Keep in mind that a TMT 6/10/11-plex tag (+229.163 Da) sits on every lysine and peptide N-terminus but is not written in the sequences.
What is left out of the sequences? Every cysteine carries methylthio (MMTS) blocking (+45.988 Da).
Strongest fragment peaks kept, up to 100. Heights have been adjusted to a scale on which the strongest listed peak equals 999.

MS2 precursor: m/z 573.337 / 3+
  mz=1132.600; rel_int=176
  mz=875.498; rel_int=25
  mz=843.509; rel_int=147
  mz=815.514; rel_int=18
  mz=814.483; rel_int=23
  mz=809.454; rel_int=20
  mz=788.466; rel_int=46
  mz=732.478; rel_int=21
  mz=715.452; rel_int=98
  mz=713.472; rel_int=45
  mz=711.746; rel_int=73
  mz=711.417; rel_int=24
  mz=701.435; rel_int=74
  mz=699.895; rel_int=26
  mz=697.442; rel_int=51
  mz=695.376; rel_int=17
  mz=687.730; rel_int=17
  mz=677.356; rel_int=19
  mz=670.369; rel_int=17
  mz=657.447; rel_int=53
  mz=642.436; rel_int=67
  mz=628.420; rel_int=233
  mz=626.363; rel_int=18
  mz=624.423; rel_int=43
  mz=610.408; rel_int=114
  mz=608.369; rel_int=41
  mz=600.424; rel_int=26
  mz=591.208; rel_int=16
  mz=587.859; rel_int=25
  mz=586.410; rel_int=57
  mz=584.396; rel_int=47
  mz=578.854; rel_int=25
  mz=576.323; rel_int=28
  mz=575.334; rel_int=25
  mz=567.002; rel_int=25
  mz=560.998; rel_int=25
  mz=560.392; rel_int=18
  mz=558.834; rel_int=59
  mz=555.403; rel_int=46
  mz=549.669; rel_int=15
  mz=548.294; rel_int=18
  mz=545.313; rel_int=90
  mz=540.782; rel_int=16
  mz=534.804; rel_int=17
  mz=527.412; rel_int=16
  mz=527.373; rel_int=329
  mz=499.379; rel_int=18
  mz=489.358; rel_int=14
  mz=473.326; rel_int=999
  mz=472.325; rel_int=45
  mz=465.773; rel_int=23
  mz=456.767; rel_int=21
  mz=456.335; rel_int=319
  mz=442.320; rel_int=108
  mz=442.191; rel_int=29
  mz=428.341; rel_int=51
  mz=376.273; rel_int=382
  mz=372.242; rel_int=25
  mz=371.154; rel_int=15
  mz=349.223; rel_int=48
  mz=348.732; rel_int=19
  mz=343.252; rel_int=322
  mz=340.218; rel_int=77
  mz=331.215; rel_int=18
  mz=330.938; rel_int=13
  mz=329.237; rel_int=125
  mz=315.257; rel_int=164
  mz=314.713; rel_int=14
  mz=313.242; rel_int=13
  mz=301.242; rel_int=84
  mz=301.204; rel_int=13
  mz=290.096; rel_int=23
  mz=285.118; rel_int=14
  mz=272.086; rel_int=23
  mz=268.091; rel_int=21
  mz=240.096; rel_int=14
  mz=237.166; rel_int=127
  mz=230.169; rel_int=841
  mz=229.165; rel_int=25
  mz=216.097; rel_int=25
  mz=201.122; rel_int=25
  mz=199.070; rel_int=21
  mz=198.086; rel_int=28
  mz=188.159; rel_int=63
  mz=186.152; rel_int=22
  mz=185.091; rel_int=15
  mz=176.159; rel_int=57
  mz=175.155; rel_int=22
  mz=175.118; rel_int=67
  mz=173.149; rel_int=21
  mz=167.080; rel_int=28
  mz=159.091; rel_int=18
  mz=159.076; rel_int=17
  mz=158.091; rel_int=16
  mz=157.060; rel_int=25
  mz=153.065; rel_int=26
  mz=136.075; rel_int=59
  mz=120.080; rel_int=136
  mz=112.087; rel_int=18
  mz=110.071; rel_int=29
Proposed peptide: LLATSQSSDLPK - 0.99
Theoretical neutral mass: 1717.0027 Da
Matched intensity: 65%
Backbone bonds with an ion: 11 of 11
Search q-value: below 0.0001
Taxon: Rattus norvegicus
Precursor neutral mass: 1716.989 Da
Residues whose order the peaks leave open: none
Ion assignments: 473.33 y2+ | 230.17 intact tag | 376.27 y1+ | 527.37 b3+ | 343.25 b1+ | 456.34 b2+ | 628.42 b4+ | 1132.60 b9+ | 315.26 a1+ | 843.51 b6+ | 237.17 y2++ | 610.41 b4-H2O+ | 715.45 b5+ | 701.44 y4+ | 586.41 y3+ | 428.34 a2+ | 697.44 b5-H2O+ | 788.47 y5+ | 198.09 SQ-H2O internal | 600.42 a4+ | 875.50 y6+ | 216.10 SQ internal | 272.09 SSD-H2O internal | 290.10 SSD internal | 499.38 a3+ | 815.51 a6+

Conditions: Species listed for the study: Mus musculus and Rattus norvegicus. For digestion, trypsin was used. Instrument used: Q Exactive HF.